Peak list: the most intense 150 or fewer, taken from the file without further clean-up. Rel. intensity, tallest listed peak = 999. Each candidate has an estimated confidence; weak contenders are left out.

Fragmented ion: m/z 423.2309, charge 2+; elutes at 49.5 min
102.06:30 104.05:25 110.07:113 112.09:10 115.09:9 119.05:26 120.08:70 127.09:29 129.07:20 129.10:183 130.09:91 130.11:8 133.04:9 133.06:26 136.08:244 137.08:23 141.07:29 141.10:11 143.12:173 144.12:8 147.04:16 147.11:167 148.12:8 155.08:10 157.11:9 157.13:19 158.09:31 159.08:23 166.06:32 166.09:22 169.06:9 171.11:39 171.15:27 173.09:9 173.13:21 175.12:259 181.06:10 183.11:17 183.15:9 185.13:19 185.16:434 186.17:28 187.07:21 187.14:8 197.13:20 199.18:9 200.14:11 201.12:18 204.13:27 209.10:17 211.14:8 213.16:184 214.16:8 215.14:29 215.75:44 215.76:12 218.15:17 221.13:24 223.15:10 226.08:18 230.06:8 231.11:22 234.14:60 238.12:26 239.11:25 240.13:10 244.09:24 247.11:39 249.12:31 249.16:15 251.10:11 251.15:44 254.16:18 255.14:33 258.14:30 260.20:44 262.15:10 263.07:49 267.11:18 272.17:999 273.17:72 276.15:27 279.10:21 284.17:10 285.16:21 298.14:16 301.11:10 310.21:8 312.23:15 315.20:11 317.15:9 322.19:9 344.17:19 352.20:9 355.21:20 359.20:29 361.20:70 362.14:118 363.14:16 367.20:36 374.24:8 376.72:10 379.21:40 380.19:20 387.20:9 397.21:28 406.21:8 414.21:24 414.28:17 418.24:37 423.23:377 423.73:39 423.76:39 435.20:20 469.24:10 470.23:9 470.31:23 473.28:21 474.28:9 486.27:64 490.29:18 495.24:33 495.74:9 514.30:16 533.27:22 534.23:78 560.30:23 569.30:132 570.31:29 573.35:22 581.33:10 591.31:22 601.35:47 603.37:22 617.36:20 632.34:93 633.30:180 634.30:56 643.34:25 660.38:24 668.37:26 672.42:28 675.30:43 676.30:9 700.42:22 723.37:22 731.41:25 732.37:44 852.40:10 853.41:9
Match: LVVM[Oxidation]DPR
ID confidence: favoured, 80%
Other contenders: IVVM[Oxidation]DPR, outside chance, 15%
Neutral mass: 844.447 Da
Peak identities under the best match: M immonium = 104.05; R-NH3 immonium = 112.09; y1-H2O = 157.11; y1-NH3 = 158.09; y1 = 175.12; a2 = 185.16; a2+i = 186.17; b2 = 213.16; b2+i = 214.16; y2-H2O = 254.16; y2-NH3 = 255.14; y2 = 272.17; y2+i = 273.17; y5-CH4SO(2+) = 285.16; b3 = 312.23; y5(2+) = 317.15; int(VM[Oxidation]D) = 362.14; int(VM[Oxidation]D)+i = 363.14; y3 = 387.20; y4-CH4SO = 470.23; y4 = 534.23; y5-CH4SO = 569.30; y5-CH4SO+i = 570.31; y5 = 633.30; y5+i = 634.30; y6-CH4SO = 668.37; y6 = 732.37

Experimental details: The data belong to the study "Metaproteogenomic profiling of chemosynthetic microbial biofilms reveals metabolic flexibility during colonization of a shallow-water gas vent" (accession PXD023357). The sample: organism: microbial mat metagenome (Epsilon- and Gammaproteobacteria); material: filamentous microbial biofilm; setting: shallow-water marine gas vent, about 3 m depth; extract: total protein, Laemmli buffer and urea, in-gel trypsin digest; method: label-free nanoLC-MS/MS, C18, Q Exactive HF, data-dependent acquisition. The proteins were cleaved with trypsin.